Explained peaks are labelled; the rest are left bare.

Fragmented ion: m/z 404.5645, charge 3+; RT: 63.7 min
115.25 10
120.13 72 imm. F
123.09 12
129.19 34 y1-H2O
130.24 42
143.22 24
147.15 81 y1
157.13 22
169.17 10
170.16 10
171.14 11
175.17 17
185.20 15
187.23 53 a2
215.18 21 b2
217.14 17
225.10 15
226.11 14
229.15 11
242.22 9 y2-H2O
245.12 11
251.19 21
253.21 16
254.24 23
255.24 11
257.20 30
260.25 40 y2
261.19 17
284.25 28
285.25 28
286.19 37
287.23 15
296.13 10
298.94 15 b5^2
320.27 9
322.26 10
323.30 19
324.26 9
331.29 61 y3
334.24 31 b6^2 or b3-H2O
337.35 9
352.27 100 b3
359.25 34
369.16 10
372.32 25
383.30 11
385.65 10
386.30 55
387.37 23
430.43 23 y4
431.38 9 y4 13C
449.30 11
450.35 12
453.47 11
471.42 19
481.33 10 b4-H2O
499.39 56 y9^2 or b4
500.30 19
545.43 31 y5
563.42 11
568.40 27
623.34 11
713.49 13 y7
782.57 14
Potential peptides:
1) TIHFPADVALK (confidence 99%)
Modified residues: none | Chemical formula: C57H90N14O15 | Calculated monoisotopic mass: 1210.6710 Da | Precursor error: +0.5 ppm | Organism: Deinococcus radiodurans

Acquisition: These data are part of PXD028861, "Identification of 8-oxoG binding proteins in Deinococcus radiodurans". The sample originates from Deinococcus radiodurans R1 = ATCC 13939 = DSM 20539. Sample details: strain: R1 (ATCC 13939); material: whole-cell lysate; genotype: wild type; treatment: 8-oxoG-modified RNA bait; medium: TGY; time: harvested at OD600 0.8; extract: RNA affinity pull-down eluate. Protein digestion was performed with trypsin. Tandem mass spectra were obtained by HCD. Fragment m/z values are accurate only to about 0.5.